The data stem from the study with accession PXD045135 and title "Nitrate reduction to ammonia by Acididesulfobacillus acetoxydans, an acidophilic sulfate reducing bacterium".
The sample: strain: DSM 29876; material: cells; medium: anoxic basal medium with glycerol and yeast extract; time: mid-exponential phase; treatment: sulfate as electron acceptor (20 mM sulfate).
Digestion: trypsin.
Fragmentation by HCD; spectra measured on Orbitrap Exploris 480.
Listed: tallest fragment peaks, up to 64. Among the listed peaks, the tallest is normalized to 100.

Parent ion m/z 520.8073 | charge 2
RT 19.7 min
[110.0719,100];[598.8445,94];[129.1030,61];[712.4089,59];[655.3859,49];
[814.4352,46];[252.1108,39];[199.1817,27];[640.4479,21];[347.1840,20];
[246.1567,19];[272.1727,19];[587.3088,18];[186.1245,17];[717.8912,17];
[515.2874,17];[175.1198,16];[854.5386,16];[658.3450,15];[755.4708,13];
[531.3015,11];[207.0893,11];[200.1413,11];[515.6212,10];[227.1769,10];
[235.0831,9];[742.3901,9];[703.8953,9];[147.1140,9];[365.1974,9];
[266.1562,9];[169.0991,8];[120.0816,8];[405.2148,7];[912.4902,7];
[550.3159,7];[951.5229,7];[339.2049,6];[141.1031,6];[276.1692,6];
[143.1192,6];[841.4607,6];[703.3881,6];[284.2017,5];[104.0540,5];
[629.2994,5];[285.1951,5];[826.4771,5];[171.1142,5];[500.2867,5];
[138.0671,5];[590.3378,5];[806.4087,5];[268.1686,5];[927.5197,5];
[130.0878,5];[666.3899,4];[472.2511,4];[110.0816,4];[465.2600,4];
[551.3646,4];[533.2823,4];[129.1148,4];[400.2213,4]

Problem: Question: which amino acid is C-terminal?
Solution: Lysine [K].

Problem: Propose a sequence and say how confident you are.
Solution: LLGVAPDEVK
ID confidence: very high

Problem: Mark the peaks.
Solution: 129.10 y1-H2O, 130.09 y1-NH3, 147.11 y1, 199.18 a2, 227.18 b2, 284.20 b3, 472.25 y4-H2O, 551.36 b6, 587.31 y5, 658.35 y6, 666.39 b7, 814.44 y8, 927.52 y9
Probable second peptide in the scan: GKVDPLLGLK, charge 2, m/z 520.33; its peaks: 186.12 b2, 285.20 b3, 400.22 b4, 640.45 y6, 755.47 y7, 854.54 y8